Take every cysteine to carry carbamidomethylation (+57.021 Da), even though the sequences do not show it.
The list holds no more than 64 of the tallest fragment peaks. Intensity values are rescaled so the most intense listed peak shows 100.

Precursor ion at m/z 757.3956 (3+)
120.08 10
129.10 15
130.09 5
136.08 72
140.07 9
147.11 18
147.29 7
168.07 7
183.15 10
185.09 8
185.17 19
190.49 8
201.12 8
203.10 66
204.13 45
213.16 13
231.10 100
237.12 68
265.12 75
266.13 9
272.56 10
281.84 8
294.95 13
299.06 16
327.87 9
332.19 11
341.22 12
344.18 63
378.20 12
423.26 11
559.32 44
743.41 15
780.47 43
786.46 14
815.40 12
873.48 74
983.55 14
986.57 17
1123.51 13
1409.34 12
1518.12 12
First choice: TYIVEETVGQYLSNINLQGK isolated at M+1 (90%)
Modified residues: none; Elemental formula: C101H161N25O34; Source protein: Protein odr-4 homolog (ODR4, Q5SWX8); Residues: 4-23; Organism: Homo sapiens; Measured neutral mass: 2269.165 Da (M+1 peak)
Explained peaks:
147.11 y1
204.13 y2
332.19 y3
559.32 y5
786.46 y7
873.48 y8
986.57 y9
265.12 b2
378.20 b3
129.10 y1-H2O
130.09 y1-NH3
237.12 a2
185.17 int IV-CO
201.12 int TV
203.10 int ET-CO
213.16 int IV
231.10 int ET
341.22 int INL
136.08 imm. Y

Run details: Sample species: Homo sapiens. Protein cleavage by trypsin. The technique used to fragment the peptides was HCD.